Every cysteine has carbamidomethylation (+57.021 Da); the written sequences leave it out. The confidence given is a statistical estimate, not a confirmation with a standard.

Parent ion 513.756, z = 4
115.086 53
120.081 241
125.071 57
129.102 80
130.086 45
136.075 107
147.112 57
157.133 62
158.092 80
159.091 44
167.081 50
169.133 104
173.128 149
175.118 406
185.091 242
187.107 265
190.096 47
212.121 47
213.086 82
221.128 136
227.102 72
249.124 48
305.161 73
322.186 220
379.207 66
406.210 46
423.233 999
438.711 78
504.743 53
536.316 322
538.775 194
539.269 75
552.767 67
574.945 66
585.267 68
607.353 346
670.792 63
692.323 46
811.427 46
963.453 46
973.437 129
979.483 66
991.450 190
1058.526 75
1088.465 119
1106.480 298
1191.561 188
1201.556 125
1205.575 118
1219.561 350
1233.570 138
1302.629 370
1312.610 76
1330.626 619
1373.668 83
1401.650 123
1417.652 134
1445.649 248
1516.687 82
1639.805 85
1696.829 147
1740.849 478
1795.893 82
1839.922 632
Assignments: none made
Top hit: none found

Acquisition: The peptides result from digestion with trypsin. Instrument of acquisition: Q Exactive. The software merged each recognised isotope cluster into one peak at charge 1.